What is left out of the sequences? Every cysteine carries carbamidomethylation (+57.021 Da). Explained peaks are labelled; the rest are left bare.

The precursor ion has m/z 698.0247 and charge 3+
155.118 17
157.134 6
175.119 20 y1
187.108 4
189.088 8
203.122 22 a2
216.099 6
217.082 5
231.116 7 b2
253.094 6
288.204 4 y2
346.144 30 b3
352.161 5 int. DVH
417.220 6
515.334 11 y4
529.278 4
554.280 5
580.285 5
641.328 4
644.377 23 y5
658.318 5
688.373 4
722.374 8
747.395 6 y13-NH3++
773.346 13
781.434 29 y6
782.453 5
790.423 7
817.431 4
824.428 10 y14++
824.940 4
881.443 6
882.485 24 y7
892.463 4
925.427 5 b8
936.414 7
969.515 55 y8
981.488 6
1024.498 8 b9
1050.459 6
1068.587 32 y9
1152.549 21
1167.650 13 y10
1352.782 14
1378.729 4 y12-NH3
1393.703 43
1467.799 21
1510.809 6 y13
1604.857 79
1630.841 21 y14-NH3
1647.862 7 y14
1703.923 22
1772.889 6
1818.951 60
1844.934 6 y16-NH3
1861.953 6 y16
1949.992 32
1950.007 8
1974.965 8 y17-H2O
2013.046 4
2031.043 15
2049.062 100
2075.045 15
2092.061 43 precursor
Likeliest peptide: VMDVHDGK(carb)VVSTHEQVLR (fair, 80%) / none of these (speculative, 20%)

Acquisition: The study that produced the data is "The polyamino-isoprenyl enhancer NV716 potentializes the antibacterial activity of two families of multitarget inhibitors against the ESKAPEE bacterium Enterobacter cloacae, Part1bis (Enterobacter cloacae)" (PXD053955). Sample species: Enterobacter cloacae. Experimental condition: strain: ATCC 23355; material: cell lysate; extract: streptavidin enrichment of click-labelled proteins. The digestion used trypsin. The instrument used was Q Exactive Plus. Multiply charged fragments may be listed at their singly charged m/z, since the data were charge-deconvoluted.